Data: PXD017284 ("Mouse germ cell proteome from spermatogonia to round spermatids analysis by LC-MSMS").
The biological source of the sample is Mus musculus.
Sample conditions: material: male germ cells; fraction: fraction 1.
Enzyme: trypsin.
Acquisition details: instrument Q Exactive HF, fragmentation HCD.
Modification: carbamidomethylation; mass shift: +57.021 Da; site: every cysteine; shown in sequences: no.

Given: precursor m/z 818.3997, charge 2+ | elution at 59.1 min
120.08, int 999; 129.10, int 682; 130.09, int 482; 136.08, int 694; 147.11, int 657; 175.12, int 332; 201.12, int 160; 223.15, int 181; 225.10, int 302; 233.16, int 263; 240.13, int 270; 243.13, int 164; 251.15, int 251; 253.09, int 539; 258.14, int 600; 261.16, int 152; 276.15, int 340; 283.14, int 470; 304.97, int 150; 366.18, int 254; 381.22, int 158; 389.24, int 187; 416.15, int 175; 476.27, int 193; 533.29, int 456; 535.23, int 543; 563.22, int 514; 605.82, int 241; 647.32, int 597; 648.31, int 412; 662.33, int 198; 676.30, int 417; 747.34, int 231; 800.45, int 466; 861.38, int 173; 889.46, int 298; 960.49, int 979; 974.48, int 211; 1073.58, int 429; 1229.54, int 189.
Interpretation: FYDHLANLEGSLEK
Reliability: 99%
PTMs: none
Monoisotopic mass: 1634.7940 Da
Intensity explained: 83%
Bond coverage: 11 of 13
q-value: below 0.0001
Source protein: NFX1-type zinc finger-containing protein 1 (Znfx1, Q8R151)
Order taken from the database: F1-D3
Fragment assignments: {"imm F": 120.08, "y_1-H2O": 129.10, "y_1-NH3": 130.09, "imm Y": 136.08, "y_1": 147.11, "int(SL)": 201.12, "int(HL-CO)": 223.15, "int(DH-CO)": 225.10, "int(LE)": 243.13, "int(HL)": 251.15, "int(DH)": 253.09, "y_2-H2O": 258.14, "y_2": 276.15, "a_2": 283.14, "int(DHL)": 366.18, "y_3": 389.24, "int(YDH)": 416.15, "y_4": 476.27, "y_5": 533.29, "a_4": 535.23, "b_4": 563.22, "y_11++": 605.82, "a_5": 648.31, "y_6": 662.33, "b_5": 676.30, "b_6": 747.34, "b_7": 861.38, "y_8": 889.46, "y_9": 960.49, "y_10": 1073.58, "b_11-H2O": 1229.54}